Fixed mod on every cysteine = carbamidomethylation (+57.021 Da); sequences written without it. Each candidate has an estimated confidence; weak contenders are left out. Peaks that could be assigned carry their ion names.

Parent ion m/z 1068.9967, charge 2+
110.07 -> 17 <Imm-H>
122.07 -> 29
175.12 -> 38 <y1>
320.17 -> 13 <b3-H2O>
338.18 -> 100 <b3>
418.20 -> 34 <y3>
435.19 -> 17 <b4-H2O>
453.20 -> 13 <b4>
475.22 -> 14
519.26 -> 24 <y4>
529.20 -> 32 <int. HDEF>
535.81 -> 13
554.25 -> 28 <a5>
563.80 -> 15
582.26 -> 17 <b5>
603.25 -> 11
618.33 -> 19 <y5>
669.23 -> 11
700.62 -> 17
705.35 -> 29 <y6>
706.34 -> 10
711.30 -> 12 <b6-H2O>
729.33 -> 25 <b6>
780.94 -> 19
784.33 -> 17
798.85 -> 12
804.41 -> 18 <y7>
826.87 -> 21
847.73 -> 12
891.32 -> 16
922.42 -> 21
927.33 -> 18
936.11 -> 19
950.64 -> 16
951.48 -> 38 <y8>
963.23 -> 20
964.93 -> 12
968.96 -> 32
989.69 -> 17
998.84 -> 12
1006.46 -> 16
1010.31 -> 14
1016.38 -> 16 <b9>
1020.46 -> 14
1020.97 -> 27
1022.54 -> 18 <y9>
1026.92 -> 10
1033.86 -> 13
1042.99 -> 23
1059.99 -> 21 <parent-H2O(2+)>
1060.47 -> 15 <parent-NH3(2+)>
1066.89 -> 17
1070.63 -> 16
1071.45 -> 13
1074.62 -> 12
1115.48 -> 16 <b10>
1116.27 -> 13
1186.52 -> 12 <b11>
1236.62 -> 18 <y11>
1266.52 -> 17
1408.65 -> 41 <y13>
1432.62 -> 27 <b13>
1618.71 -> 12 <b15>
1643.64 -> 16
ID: SLHDEFGDDVAFVSVTNER
Certainty: 99%
Formula: C92H137N25O34 | Theoretical neutral mass: 2135.9760 Da | Share of listed intensity explained: 52% | Backbone bonds with an ion: 14 of 18 | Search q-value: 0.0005 | From protein: Thioredoxin (trxA, I3R404) | Protein positions: 101-119 | Neutral mass: 2135.979 Da | Order not shown by the fragments: S1-H3, G7-D8, N17-E18

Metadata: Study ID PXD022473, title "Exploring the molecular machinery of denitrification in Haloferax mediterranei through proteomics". The sample comes from Haloferax mediterranei ATCC 33500. The study characterises the membrane proteome of the haloarchaeon Haloferax mediterranei grown anaerobically with nitrate (denitrifying conditions). Membranes were solubilised with Triton X-100 into micelles, which were enriched for denitrification enzymes by two anion-exchange chromatography steps, and the crude extract and eluates were analysed by LC-MS/MS. Conditions of this sample: strain: R-4 (ATCC 33500); material: membrane fraction (detergent micelles); genotype: wild type; treatment: anaerobic with 50 mM nitrate (denitrifying); time: 6 days anaerobic incubation; medium: 20% salt water with 0.5% yeast extract; extract: Triton X-100 solubilised membrane proteins; method: reversed-phase peptide LC, positive ESI QTOF, Auto MS/MS. The digestion used trypsin. The peptide ions were fragmented by CID.